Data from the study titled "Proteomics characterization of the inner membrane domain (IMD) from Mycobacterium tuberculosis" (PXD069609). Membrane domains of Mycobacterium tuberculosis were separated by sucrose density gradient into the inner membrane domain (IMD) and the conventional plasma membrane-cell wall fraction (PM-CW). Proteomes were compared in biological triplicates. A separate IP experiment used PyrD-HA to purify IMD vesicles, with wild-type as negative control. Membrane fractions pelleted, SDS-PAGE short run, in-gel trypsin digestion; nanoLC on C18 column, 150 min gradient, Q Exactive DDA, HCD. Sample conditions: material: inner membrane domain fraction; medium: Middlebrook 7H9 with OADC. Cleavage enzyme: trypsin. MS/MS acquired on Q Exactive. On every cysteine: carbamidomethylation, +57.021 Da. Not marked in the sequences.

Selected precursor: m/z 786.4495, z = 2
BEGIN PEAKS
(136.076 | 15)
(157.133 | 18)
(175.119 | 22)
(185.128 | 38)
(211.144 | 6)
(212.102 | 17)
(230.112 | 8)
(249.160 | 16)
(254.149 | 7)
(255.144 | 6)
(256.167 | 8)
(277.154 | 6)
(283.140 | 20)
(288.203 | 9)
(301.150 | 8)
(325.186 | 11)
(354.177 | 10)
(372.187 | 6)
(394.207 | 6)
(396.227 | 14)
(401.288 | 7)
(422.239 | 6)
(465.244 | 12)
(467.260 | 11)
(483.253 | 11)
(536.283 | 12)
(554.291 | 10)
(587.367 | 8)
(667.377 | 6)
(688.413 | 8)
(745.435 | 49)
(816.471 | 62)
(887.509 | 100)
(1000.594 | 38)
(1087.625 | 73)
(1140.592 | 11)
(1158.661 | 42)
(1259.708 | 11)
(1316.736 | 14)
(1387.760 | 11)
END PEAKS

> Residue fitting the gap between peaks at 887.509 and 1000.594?
The spacing of 113.085 matches leucine or isoleucine (L/I), whose residue mass is 113.084.

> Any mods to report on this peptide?
No, none to report.

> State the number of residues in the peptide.
16 residues in total.

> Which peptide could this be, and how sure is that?
LAAGTASLAAGTWLLR - confident, 99%

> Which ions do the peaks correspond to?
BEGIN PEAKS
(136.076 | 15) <?>
(157.133 | 18) <a2+>
(175.119 | 22) <y1+>
(185.128 | 38) <b2+>
(211.144 | 6) <?>
(212.102 | 17) <int. AGT-H2O>
(230.112 | 8) <int. AGT>
(249.160 | 16) <?>
(254.149 | 7) <?>
(255.144 | 6) <?>
(256.167 | 8) <b3+>
(277.154 | 6) <?>
(283.140 | 20) <?>
(288.203 | 9) <y2+>
(301.150 | 8) <int. AAGT>
(325.186 | 11) <?>
(354.177 | 10) <?>
(372.187 | 6) <?>
(394.207 | 6) <?>
(396.227 | 14) <b5-H2O+>
(401.288 | 7) <y3+>
(422.239 | 6) <?>
(465.244 | 12) <?>
(467.260 | 11) <b6-H2O+>
(483.253 | 11) <?>
(536.283 | 12) <?>
(554.291 | 10) <b7-H2O+>
(587.367 | 8) <y4+>
(667.377 | 6) <b8-H2O+>
(688.413 | 8) <y5+>
(745.435 | 49) <y6+>
(816.471 | 62) <y7+>
(887.509 | 100) <y8+>
(1000.594 | 38) <y9+>
(1087.625 | 73) <y10+>
(1140.592 | 11) <?>
(1158.661 | 42) <y11+>
(1259.708 | 11) <y12+>
(1316.736 | 14) <y13+>
(1387.760 | 11) <y14+>
END PEAKS